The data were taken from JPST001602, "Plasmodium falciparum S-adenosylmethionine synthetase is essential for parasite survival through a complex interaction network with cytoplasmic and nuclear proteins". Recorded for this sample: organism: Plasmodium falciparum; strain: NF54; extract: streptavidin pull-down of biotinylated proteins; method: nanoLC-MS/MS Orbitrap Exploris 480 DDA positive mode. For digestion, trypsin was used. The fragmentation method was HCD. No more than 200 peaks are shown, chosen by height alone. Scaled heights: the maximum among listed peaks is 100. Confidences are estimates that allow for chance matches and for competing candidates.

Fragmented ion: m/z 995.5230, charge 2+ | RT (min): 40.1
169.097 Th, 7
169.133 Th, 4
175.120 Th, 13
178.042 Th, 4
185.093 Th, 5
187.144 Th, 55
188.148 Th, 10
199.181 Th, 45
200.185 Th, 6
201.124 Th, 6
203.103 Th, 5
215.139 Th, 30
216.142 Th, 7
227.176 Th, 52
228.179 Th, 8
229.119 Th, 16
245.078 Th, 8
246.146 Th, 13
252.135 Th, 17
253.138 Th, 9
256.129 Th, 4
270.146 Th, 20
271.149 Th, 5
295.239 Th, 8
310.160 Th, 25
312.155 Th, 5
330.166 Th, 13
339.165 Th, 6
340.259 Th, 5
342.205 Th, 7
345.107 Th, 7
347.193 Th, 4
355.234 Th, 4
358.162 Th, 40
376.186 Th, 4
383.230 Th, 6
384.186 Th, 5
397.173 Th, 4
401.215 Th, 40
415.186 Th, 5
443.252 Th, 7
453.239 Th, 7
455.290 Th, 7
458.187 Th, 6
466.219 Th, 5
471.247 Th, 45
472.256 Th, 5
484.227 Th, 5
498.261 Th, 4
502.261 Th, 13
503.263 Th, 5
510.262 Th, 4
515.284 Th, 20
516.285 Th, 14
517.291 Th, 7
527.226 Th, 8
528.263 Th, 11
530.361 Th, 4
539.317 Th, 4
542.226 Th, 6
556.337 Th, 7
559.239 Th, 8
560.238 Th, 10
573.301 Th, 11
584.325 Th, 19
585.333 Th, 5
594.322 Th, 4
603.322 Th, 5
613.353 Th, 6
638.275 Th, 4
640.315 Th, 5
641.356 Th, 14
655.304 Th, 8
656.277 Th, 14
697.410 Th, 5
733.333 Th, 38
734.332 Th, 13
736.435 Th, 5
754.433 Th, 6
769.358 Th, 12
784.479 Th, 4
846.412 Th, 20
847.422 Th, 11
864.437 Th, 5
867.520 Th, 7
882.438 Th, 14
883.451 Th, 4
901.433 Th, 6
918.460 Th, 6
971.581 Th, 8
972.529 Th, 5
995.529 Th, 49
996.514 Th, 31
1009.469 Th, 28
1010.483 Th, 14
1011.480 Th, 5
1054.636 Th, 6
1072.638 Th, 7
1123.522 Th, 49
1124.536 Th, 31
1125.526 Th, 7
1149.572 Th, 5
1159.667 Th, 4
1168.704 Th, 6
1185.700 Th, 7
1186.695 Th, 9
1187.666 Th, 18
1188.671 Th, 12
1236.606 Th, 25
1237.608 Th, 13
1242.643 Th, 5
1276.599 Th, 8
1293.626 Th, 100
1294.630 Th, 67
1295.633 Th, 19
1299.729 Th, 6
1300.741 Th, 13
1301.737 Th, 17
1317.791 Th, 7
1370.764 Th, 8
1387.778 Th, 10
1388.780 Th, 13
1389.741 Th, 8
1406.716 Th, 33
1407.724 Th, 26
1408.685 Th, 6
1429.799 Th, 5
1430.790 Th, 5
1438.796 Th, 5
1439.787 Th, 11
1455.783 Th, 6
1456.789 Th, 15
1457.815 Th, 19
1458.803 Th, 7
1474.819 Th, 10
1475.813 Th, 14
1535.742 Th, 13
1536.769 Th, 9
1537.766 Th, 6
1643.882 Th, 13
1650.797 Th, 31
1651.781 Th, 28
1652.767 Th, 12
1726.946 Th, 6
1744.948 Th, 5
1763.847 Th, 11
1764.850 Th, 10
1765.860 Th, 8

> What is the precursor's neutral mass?
That works out to 1989.031 Da: (m/z − 1.00728) × 2.

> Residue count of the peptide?
Its length is 17 residues.

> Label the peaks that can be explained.
175.120 (y1+ +R), 401.215 (y3+ +PE), 502.261 (y4+ +T), 573.301 (y5+ +A), 733.333 (y6+ +C[+57.0215]), 846.412 (y7+ +I), 1009.469 (y8+ +Y), 1123.522 (y9+ +N), 1236.606 (y10+ +L), 1293.626 (y11+ +G), 1406.716 (y12+ +L), 1535.742 (y13+ +E), 1650.797 (y14+ +D), 1763.847 (y15+ +I), 882.438 (y15++), 227.176 (b2+ +IL), 340.259 (b3+ +I), 455.290 (b4+ +D), 584.325 (b5+ +E), 697.410 (b6+ +L), 754.433 (b7+ +G), 867.520 (b8+ +L), 384.186 (y3-NH3+), 1276.599 (y11-NH3+), 736.435 (b7-H2O+), 199.181 (a2+), 556.337 (a5+), 201.124 (int. ID-CO), 229.119 (int. ID), 245.078 (int. DE), 252.135 (int. ATP-H2O), 270.146 (int. ATP), 342.205 (int. LID), 358.162 (int. IDE), 415.186 (int. DELG), 471.247 (int. LIDE), 200.185 (a2+ isotope), 228.179 (b2+ isotope), 271.149 (int. ATP isotope), 503.263 (y4+ isotope), 585.333 (b5+ isotope), 734.332 (y6+ isotope), 847.422 (y7+ isotope), 1237.608 (y10+ isotope), 1294.630 (y11+ isotope), 1295.633 (y11+ 2nd isotope), 1407.724 (y12+ isotope), 1764.850 (y15+ isotope), 1765.860 (y15+ 2nd isotope)

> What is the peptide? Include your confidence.
ILIDELGLNYIC[+57.0215]ATPER
Certainty: 0.99

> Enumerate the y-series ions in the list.
y1, y3, y4, y5, y6, y7, y8, y9, y10, y11, y12, y13, y14 and y15.

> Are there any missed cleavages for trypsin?
It has none.